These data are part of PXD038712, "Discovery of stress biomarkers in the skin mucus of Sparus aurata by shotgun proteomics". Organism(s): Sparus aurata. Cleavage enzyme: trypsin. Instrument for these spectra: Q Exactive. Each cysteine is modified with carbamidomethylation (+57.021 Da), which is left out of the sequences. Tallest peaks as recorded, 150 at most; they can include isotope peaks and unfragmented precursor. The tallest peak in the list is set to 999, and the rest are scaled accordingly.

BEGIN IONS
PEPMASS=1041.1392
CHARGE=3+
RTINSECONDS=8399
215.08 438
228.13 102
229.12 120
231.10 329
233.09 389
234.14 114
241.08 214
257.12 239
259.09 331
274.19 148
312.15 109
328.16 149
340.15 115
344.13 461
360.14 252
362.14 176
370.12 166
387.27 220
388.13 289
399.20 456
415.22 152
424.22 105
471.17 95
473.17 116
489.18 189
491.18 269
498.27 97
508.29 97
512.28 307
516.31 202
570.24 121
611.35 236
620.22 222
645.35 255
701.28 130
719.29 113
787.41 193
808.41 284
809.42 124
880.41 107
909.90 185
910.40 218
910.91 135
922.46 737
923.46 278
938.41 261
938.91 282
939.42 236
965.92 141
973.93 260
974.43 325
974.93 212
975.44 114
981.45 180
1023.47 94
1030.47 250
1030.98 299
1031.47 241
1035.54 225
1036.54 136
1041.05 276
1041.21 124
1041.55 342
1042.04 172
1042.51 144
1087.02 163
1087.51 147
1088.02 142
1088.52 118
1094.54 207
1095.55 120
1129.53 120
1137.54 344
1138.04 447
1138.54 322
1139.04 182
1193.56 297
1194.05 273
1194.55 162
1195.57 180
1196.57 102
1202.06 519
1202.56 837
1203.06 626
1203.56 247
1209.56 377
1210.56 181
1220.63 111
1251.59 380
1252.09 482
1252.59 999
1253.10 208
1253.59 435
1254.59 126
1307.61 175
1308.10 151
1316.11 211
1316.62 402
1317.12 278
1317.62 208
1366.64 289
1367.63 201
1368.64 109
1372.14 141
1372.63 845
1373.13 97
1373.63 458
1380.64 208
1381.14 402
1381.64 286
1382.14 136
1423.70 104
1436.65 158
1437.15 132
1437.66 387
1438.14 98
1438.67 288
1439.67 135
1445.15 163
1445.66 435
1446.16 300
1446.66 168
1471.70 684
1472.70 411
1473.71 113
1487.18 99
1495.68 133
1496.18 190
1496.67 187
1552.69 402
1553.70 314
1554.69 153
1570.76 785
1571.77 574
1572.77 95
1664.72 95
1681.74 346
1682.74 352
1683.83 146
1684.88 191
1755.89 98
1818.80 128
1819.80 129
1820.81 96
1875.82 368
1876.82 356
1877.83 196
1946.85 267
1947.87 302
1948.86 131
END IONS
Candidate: MTEEEVETLLAGHEDANGCINYEELVR
Confidence in the match: high, 99%
Other candidates: none
Calculated monoisotopic mass: 3120.4016 Da | Intensity explained: 72% | Cleavages seen: 25 of 26 | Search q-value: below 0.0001 | Measured neutral mass: 3120.396 Da | Residues whose order the peaks leave open: V26-R27
Ions assigned: y2 = 274.19 | y3 = 387.27 | y4 = 516.31 | y5 = 645.35 | y6 = 808.41 | y7 = 922.46 | y8 = 1035.54 | y9 = 1195.57 | y10 = 1252.59 | y11 = 1366.64 | y12 = 1437.66 | y13 = 1552.69 | y14 = 1681.74 | y15 = 1818.80 | y15^2+ = 909.90 | y16 = 1875.82 | y16^2+ = 938.41 | y17 = 1946.85 | y17^2+ = 973.93 | y18^2+ = 1030.47 | y19^2+ = 1087.02 | y20^2+ = 1137.54 | y21^2+ = 1202.06 | y22^2+ = 1251.59 | y23^2+ = 1316.11 | y24^2+ = 1380.64 | y25^2+ = 1445.15 | y26^2+ = 1495.68 | b2 = 233.09 | b3 = 362.14 | b4 = 491.18 | b5 = 620.22 | b6 = 719.29 | y14-17 = 1664.72 | y21-17^2+ = 1193.56 | y23-17^2+ = 1307.61 | y25-17^2+ = 1436.65 | y26-17^2+ = 1487.18 | b2-18 = 215.08 | b3-18 = 344.13 | b4-18 = 473.17 | b6-18 = 701.28 | IN internal = 228.13 | EV internal = 229.12 | TE internal = 231.10 | EE-18 internal = 241.08 | EE internal = 259.09 | TEE internal = 360.14 | EEE-18 internal = 370.12 | EEE internal = 388.13 | TEEE internal = 489.18 | y6 M+1 = 809.42 | y15^2+ M+1 = 910.40 | y15^2+ M+2 = 910.91 | y7 M+1 = 923.46 | y16^2+ M+1 = 938.91 | y16^2+ M+2 = 939.42 | y17^2+ M+1 = 974.43 | y17^2+ M+2 = 974.93 | y17^2+ M+3 = 975.44 | y18^2+ M+1 = 1030.98 | y18^2+ M+2 = 1031.47 | y8 M+1 = 1036.54 | y19^2+ M+1 = 1087.51 | y19^2+ M+2 = 1088.02 | y19^2+ M+3 = 1088.52 | y20^2+ M+1 = 1138.04 | y20^2+ M+2 = 1138.54 | y20^2+ M+3 = 1139.04 | y21-17^2+ M+1 = 1194.05 | y21-17^2+ M+2 = 1194.55 | y9 M+1 = 1196.57 | y21^2+ M+1 = 1202.56 | y21^2+ M+2 = 1203.06 | y21^2+ M+3 = 1203.56 | y22^2+ M+1 = 1252.09 | y10 M+1 = 1253.59 | y10 M+2 = 1254.59 | y23-17^2+ M+1 = 1308.10 | y23^2+ M+1 = 1316.62 | y23^2+ M+2 = 1317.12 | y23^2+ M+3 = 1317.62 | y11 M+1 = 1367.63 | y11 M+2 = 1368.64 | y24^2+ M+1 = 1381.14 | y24^2+ M+2 = 1381.64 | y24^2+ M+3 = 1382.14 | y25-17^2+ M+1 = 1437.15 | y12 M+1 = 1438.67 | y12 M+2 = 1439.67 | y25^2+ M+1 = 1445.66 | y25^2+ M+2 = 1446.16 | y25^2+ M+3 = 1446.66 | y26^2+ M+1 = 1496.18 | y26^2+ M+2 = 1496.67 | y13 M+1 = 1553.70 | y13 M+2 = 1554.69 | y14 M+1 = 1682.74 | y15 M+1 = 1819.80 | y15 M+2 = 1820.81 | y16 M+1 = 1876.82 | y16 M+2 = 1877.83 | y17 M+1 = 1947.87 | y17 M+2 = 1948.86